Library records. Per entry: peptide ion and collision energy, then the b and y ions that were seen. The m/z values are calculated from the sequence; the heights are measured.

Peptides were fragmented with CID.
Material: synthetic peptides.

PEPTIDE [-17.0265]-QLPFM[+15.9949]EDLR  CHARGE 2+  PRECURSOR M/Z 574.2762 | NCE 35
288.203 [4] (y2); 322.176 [1] (b3); 403.230 [3] (y3)
462.218 [100] (y7++); 469.245 [2] (b4); 532.273 [9] (y4)
616.280 [3] (b5); 679.308 [3] (y5); 745.323 [1] (b6)
826.376 [1] (y6); 860.349 [2] (b7); 973.434 [1] (b8)

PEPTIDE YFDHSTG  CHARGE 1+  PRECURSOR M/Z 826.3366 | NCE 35
264.119 [3] (y3); 311.139 [5] (b2); 401.178 [6] (y4)
516.205 [16] (y5); 563.225 [61] (b4); 650.257 [100] (b5)
663.273 [25] (y6); 751.305 [39] (b6)

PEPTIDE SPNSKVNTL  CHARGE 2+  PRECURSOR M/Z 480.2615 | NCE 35
185.092 [24] (b2); 233.150 [21] (y2); 299.135 [5] (b3)
347.193 [8] (y3); 364.190 [2] (b7++); 386.167 [12] (b4)
388.219 [24] (y7++); 414.714 [41] (b8++); 436.745 [100] (y8++)
446.261 [5] (y4); 514.262 [14] (b5); 574.356 [20] (y5)
613.330 [18] (b6); 661.388 [36] (y6); 727.373 [29] (b7)
775.431 [56] (y7); 828.421 [24] (b8)